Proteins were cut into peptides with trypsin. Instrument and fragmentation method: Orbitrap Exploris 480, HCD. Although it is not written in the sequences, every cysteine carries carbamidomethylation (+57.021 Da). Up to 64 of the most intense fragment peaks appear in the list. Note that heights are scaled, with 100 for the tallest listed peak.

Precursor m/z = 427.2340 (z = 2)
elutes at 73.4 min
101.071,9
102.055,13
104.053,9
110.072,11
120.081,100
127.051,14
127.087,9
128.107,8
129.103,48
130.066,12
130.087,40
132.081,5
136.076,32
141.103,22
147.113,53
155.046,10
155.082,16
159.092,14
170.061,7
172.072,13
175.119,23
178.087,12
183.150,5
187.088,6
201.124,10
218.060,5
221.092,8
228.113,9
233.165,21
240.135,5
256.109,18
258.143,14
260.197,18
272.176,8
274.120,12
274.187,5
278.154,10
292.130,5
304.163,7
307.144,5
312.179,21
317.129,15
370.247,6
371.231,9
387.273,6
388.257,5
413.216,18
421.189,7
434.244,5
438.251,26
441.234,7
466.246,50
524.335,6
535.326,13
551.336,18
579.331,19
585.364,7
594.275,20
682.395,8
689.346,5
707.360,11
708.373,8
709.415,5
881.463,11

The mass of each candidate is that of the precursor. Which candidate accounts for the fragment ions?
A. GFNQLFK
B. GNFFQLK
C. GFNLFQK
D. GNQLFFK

B

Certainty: confident
Fragment assignments:
147.113 → y1
260.197 → y2
388.257 → y3
535.326 → y4
682.395 → y5
172.072 → b2
594.275 → b5
707.360 → b6
129.103 → y1-H2O
130.087 → y1-NH3
370.247 → y3-H2O
371.231 → y3-NH3
155.046 → b2-NH3
689.346 → b6-H2O
101.071 → imm. Q
120.081 → imm. F